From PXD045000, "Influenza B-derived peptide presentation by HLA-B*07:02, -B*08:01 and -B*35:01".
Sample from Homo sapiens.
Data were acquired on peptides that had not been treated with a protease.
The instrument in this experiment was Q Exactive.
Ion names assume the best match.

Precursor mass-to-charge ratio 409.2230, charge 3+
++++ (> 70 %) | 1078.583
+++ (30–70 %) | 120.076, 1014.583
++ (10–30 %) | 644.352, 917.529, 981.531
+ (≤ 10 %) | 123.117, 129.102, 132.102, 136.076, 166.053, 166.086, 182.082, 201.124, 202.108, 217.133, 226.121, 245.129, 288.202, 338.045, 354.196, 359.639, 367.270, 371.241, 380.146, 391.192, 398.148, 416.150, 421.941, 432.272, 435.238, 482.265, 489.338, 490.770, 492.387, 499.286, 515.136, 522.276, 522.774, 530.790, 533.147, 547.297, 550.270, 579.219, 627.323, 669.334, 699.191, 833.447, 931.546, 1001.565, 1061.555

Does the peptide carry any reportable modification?
Yes. Present: oxidation on M9.

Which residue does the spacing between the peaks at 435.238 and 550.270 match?
A difference of 115.032 is observed; it matches aspartate (D), residue mass 115.027.

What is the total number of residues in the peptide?
The peptide is 9 residues long.

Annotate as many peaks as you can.
166.053 y1, 217.133 a2, 245.129 b2, 371.241 y3-64, 432.272 int FRK, 435.238 y3, 482.265 y7-18^2+, 530.790 y8-18^2+, 547.297 int FRKD, 550.270 y4, 644.352 int PFRKD, 917.529 y7-64, 981.531 y7, 1014.583 y8-64, 1061.555 y8-17, 1078.583 y8

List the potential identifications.
- FPFRKDLRM(+15.99) (confidence 0.95)

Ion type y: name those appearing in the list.
y1, y3, y4, y7 and y8.

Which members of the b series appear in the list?
b2.